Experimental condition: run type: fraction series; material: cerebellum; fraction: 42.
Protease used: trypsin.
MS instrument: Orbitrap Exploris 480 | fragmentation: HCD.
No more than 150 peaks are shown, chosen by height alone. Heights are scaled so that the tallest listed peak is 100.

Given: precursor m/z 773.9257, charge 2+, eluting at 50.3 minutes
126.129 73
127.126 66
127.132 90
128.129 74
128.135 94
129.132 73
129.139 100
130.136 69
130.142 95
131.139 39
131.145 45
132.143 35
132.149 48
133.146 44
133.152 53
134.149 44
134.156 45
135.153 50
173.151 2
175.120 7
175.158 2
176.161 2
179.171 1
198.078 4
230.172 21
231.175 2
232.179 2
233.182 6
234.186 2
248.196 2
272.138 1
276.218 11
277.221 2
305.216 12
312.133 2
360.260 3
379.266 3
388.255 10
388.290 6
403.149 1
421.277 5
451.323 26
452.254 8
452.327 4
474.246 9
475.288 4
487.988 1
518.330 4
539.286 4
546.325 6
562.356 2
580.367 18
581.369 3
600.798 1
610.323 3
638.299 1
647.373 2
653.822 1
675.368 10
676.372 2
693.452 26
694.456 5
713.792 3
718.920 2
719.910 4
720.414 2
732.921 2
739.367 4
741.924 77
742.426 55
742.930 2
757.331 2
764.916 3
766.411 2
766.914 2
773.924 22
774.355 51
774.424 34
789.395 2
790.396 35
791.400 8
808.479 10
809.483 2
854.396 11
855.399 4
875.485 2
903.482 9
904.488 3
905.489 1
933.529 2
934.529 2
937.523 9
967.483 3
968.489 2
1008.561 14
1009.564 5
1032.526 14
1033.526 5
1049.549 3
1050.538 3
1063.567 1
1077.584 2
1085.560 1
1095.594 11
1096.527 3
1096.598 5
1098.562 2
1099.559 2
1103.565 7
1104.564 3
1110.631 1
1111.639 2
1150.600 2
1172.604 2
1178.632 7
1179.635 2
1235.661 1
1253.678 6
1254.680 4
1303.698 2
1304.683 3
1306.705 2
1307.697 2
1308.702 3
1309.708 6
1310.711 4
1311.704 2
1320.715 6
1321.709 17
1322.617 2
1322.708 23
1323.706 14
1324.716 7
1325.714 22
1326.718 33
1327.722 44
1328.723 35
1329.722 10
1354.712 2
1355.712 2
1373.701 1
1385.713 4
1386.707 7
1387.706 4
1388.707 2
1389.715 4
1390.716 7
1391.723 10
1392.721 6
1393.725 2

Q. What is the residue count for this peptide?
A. 8 residues in total.

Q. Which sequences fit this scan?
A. [TMTpro]-M[Oxidation]SAEDIEK[TMTpro] (very strong, 99%)

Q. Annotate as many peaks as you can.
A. 451.323 = y1; 580.367 = y2; 693.452 = y3; 808.479 = y4; 937.523 = y5; 1008.561 = y6; 1095.594 = y7; 452.254 = b1; 539.286 = b2; 610.323 = b3; 739.367 = b4; 854.396 = b5; 967.483 = b6; 1096.527 = b7; 562.356 = y2-H2O; 1077.584 = y7-H2O; 475.288 = b2-CH4SO; 546.325 = b3-CH4SO; 675.368 = b4-CH4SO; 790.396 = b5-CH4SO; 903.482 = b6-CH4SO; 1032.526 = b7-CH4SO; 741.924 = parent-CH4SO++; 764.916 = parent-H2O++; 773.924 = parent++; 403.149 = int SAED; 305.216 = tag ion; 126.129 = reporter; 127.126 = reporter; 127.132 = reporter; 128.129 = reporter; 128.135 = reporter; 129.132 = reporter; 129.139 = reporter; 130.136 = reporter; 130.142 = reporter; 131.139 = reporter; 131.145 = reporter; 132.143 = reporter; 132.149 = reporter; 133.146 = reporter; 133.152 = reporter; 134.149 = reporter; 134.156 = reporter; 135.153 = reporter; 452.327 = y1 M+1; 581.369 = y2 M+1; 676.372 = b4-CH4SO M+1; 694.456 = y3 M+1; 742.426 = parent-CH4SO++ M+1; 742.930 = parent-CH4SO++ M+2; 774.424 = parent++ M+1; 791.400 = b5-CH4SO M+1; 809.483 = y4 M+1; 855.399 = b5 M+1; 904.488 = b6-CH4SO M+1; 905.489 = b6-CH4SO M+2; 968.489 = b6 M+1; 1009.564 = y6 M+1; 1033.526 = b7-CH4SO M+1; 1096.598 = y7 M+1

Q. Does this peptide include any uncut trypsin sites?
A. Missed sites: 0.

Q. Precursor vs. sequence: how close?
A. Taking 773.9176 as the calculated m/z, the error equals +10.5 ppm.